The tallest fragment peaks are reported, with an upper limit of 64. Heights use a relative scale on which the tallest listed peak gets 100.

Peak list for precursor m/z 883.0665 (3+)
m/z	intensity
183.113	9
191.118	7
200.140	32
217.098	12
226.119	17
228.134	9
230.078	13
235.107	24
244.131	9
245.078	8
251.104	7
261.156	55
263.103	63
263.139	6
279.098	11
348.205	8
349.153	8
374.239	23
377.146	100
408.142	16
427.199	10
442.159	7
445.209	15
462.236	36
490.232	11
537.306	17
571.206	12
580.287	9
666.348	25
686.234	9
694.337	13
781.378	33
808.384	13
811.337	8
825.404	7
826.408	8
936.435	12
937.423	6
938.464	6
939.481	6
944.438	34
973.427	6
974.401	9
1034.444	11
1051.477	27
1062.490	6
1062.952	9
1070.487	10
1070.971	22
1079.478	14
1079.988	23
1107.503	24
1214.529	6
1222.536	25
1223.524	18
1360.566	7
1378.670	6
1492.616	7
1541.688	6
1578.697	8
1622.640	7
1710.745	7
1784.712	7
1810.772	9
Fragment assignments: 200.140 (int NI-CO); 228.134 (int NI); 230.078 (int DN); 235.107 (a2); 244.131 (y2-NH3); 245.078 (int DE); 251.104 (int DY-CO); 261.156 (y2); 263.103 (b2); 279.098 (int DY); 348.205 (int PLH); 349.153 (a3); 374.239 (y3); 377.146 (b3); 408.142 (int YDE); 442.159 (int DYY); 462.236 (a4); 490.232 (b4); 537.306 (y4); 571.206 (int YYDE); 666.348 (y5); 694.337 (int PLHTMN); 781.378 (y6); 938.464 (b8); 944.438 (y7); 974.401 (y15²⁺); 1070.487 (y17-H2O²⁺); 1070.971 (y17-NH3²⁺); 1079.478 (y17²⁺); 1079.988 (y17²⁺+i); 1107.503 (y8); 1222.536 (y9); 1578.697 (y12); 1810.772 (y14)
Best candidate: FDNIPLHTMNNQDYYDEYINK, almost certain
Precursor error: +3.0 ppm
Residues the ladder does not order: F1-D2, P5-L6, N10-Q12, N20-K21

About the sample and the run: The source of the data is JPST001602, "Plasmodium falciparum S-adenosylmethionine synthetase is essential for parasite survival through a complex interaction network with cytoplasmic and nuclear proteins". Biotin labelling (50 µM); streptavidin bead enrichment; SP3 tryptic digestion; nanoLC on HSS-T3 C18 with a 40-min gradient; Orbitrap Exploris 480 positive-mode DDA Top10; label-free quantification in MaxQuant; three technical replicates. Sample conditions: organism: Plasmodium falciparum; strain: NF54; extract: streptavidin pull-down of biotinylated proteins; method: nanoLC-MS/MS Orbitrap Exploris 480 DDA positive mode. The protein sample was treated with trypsin for digestion. Precursor fragmentation: HCD.